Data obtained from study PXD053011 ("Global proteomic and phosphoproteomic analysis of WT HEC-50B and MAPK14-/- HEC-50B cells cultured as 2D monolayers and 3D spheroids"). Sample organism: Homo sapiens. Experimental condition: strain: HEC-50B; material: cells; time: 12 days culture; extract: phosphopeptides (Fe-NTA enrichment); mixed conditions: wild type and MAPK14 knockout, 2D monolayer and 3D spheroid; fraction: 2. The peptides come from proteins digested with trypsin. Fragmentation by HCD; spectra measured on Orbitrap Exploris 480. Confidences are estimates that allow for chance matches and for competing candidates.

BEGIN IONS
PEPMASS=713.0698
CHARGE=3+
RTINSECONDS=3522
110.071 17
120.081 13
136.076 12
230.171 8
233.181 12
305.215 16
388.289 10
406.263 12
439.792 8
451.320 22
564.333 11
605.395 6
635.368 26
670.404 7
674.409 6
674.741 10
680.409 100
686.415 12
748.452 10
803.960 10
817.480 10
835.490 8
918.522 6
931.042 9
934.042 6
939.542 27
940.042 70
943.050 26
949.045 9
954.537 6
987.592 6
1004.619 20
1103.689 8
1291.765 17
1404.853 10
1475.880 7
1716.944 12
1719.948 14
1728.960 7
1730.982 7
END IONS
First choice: (tmtpro)-TSAALSTVGS(ph)AISRK(tmtpro) (confidence 0.80); alternatively (tmtpro)-TSAALSTVGSAIS(ph)RK(tmtpro) (confidence 0.15)
Source protein: Tumor protein D54 (TPD52L2, O43399)
Protein positions: 140-154
Protein's organism: Homo sapiens
Precursor neutral mass: 2136.188 Da
Identified fragments (top candidate): 305.22 cleaved tag, 406.26 b1, 439.79 y5(2+), 451.32 y1, 564.33 b3, 635.37 b4, 680.41 prec-98(3+), 748.45 b5, 817.48 b6-18, 835.49 b6, 918.52 b7-18, 1004.62 y7-98, 1103.69 y8-98, 1291.77 y10-98, 1404.85 y11-98, 1475.88 y12-98